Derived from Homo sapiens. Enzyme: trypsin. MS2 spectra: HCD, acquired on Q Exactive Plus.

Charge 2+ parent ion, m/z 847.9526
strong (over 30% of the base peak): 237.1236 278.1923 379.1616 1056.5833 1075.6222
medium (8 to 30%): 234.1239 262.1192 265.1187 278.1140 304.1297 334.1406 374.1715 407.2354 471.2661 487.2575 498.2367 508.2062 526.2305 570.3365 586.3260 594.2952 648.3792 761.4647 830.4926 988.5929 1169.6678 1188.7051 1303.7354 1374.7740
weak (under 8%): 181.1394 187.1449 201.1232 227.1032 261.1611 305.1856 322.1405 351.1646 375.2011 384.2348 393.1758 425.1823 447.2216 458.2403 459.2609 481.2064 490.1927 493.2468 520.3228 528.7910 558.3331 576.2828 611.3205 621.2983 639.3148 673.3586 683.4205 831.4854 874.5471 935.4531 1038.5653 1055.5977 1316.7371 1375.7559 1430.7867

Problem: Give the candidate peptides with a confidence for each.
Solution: TYNFLPEFLVSTQK[Label:13C(6)15N(2)] (confident)

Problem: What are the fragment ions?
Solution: 384.2348 y3+ | 471.2661 y4+ | 570.3365 y5+ | 683.4205 y6+ | 830.4926 y7+ | 1056.5833 y9+ | 528.7910 y9++ | 1169.6678 y10+ | 1316.7371 y11+ | 1430.7867 y12+ | 265.1187 b2+ | 379.1616 b3+ | 526.2305 b4+ | 639.3148 b5+ | 407.2354 y7-NH3++ | 1038.5653 y9-H2O+ | 621.2983 b5-H2O+ | 237.1236 a2+ | 351.1646 a3+ | 498.2367 a4+ | 611.3205 a5+ | 227.1032 internal PE | 234.1239 internal NF-CO | 261.1611 internal FL | 262.1192 internal NF | 278.1140 internal YN | 374.1715 internal PEF | 375.2011 internal NFL | 425.1823 internal YNF | 487.2575 internal FLPE | 586.3260 internal PEFLV | 673.3586 internal PEFLVS

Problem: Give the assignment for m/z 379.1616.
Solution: m/z 379.1616: b3+, the first 3 residues (TYN), charge 1+.

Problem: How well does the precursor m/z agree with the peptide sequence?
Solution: The calculated m/z equals 847.9476; accordingly, the error equals +5.9 ppm.

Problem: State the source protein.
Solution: Leukocyte elastase inhibitor (SERPINB1, P30740), residues 97 to 110.

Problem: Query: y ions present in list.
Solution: y3, y4, y5, y6, y7, y9, y10, y11 and y12.